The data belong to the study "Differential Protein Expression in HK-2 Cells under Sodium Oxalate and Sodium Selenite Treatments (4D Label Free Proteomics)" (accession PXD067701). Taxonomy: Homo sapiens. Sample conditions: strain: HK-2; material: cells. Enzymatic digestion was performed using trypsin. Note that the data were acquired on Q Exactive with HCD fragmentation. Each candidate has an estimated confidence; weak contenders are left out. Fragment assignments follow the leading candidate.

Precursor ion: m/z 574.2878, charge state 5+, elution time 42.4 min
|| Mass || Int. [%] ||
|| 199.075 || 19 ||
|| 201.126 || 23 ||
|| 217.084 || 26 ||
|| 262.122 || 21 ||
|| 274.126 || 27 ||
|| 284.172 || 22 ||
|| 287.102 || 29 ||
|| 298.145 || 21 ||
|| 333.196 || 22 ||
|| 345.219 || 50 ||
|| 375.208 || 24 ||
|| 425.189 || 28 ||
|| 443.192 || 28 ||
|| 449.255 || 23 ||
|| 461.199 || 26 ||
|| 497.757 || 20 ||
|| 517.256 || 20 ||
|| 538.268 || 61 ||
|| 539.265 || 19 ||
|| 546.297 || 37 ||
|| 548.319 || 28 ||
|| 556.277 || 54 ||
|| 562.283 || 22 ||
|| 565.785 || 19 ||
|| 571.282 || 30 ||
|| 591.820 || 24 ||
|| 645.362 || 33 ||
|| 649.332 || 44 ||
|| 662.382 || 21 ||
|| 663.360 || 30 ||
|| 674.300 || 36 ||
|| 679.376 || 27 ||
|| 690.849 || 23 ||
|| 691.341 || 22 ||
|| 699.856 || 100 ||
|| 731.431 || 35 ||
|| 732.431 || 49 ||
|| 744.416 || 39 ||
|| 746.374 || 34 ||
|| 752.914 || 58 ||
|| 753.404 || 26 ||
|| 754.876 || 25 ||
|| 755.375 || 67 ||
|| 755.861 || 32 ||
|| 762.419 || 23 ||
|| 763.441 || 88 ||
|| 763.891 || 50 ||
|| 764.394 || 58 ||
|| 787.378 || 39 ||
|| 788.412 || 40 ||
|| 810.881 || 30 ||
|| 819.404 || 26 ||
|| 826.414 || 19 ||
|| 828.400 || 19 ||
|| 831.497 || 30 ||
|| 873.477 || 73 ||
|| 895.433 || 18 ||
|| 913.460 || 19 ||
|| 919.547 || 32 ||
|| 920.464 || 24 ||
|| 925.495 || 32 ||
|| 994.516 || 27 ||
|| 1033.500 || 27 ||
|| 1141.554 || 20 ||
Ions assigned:
284.172,y(2)
449.255,int. PTHI
497.757,b(9)-18(2+)
548.319,b(5)
562.283,b(10)-18(2+)
571.282,b(10)(2+)
591.820,y(9)(2+)
649.332,y(10)(2+)
690.849,y(11)-18(2+)
691.341,y(11)-17(2+)
699.856,y(11)(2+)
744.416,b(7)-18
754.876,y(12)-18(2+)
755.375,y(12)-17(2+)
762.419,b(7)
763.891,y(12)(2+)
764.394,y(12)(2+) isotope
819.404,y(13)-18(2+)
828.400,y(13)(2+)
925.495,b(8)
994.516,b(9)-18
1141.554,b(10)
Putative peptide: VPTHIVDYSEAEQTDEELREEIHK
Certainty: highly likely, 90%
Next best: none
Elemental formula: C123H191N33O46 | Calculated monoisotopic mass: 2866.3621 Da | Precursor error: +14.1 ppm | Explained intensity: 35% | Bond coverage: 10 of 23 | From protein: Mitochondrial Rho GTPase 2 (RHOT2, Q8IXI1) | Location: 51-74 | Species: Homo sapiens